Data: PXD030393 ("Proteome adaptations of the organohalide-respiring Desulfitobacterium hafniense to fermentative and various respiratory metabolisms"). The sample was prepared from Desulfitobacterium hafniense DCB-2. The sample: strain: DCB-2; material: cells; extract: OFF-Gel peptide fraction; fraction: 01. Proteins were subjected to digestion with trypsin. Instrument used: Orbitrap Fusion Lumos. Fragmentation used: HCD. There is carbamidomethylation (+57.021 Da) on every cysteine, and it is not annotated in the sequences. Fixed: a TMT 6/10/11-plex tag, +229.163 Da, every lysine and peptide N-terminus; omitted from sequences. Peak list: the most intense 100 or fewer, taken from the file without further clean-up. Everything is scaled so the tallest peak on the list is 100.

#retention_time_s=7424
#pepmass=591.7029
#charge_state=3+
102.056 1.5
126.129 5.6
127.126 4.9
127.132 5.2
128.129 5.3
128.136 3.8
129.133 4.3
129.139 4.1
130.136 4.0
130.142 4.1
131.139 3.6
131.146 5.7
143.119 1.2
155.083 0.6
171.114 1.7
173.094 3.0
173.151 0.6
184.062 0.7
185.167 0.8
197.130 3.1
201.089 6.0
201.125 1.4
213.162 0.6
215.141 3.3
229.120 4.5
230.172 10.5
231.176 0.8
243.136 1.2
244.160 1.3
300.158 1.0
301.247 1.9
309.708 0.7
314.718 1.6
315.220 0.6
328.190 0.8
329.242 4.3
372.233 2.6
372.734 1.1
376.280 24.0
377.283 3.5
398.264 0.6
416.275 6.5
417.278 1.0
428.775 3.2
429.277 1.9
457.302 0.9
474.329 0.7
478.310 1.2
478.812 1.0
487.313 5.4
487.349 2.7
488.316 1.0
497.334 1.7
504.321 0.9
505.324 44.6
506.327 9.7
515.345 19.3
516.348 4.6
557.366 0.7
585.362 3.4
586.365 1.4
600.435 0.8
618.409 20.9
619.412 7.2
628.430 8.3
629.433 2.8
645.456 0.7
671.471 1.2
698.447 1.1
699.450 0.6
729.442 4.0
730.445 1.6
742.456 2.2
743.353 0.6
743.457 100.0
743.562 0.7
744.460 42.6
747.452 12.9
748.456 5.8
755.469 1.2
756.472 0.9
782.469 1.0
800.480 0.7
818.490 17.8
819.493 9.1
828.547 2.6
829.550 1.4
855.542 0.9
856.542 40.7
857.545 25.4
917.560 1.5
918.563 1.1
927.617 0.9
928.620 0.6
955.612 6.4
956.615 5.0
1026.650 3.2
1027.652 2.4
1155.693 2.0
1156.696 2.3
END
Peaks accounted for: 376.280 = y(1); 505.324 = y(2); 618.409 = y(3); 309.708 = y(3)^2; 747.452 = y(4); 818.490 = y(5); 917.560 = y(6); 329.242 = b(1); 416.275 = b(2); 515.345 = b(3); 628.430 = b(4); 743.457 = b(5); 856.542 = b(6); 955.612 = b(7); 1026.650 = b(8); 1155.693 = b(9); 487.313 = y(2)-H2O; 244.160 = y(2)-H2O^2; 729.442 = y(4)-H2O; 800.480 = y(5)-H2O; 398.264 = b(2)-H2O; 497.334 = b(3)-H2O; 301.247 = a(1); 487.349 = a(3); 600.435 = a(4); 828.547 = a(6); 927.617 = a(7); 143.119 = internal-VA-CO; 171.114 = internal-VA; 173.094 = internal-AE-CO; 185.167 = internal-VI-CO; 201.089 = internal-AE; 201.125 = internal-ID-CO; 213.162 = internal-VI; 215.141 = internal-EI-CO; 229.120 = internal-ID; 243.136 = internal-EI; 300.158 = internal-VAE; 328.190 = internal-VID; 102.056 = imm. E; 230.172 = tag ion; 126.129 = reporter; 127.126 = reporter; 127.132 = reporter; 128.129 = reporter; 128.136 = reporter; 129.133 = reporter; 129.139 = reporter; 130.136 = reporter; 130.142 = reporter; 131.139 = reporter; 131.146 = reporter; 231.176 = tag ion iso1; 377.283 = y(1) iso1; 417.278 = b(2) iso1; 488.316 = y(2)-H2O iso1; 506.327 = y(2) iso1; 516.348 = b(3) iso1; 619.412 = y(3) iso1; 629.433 = b(4) iso1; 730.445 = y(4)-H2O iso1; 744.460 = b(5) iso1; 748.456 = y(4) iso1; 819.493 = y(5) iso1; 829.550 = a(6) iso1; 857.545 = b(6) iso1; 918.563 = y(6) iso1; 928.620 = a(7) iso1; 956.615 = b(7) iso1; 1027.652 = b(8) iso1; 1156.696 = b(9) iso1
Ranked matches:
1. VSVIDLVAEIEK, 99%
Modified residues: only the fixed ones
Precursor mass error: +9.4 ppm
Share of listed intensity explained: 94%
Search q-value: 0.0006
Protein's organism: Desulfitobacterium hafniense
Observed mass: 1772.087 Da
Residues whose order the peaks leave open: none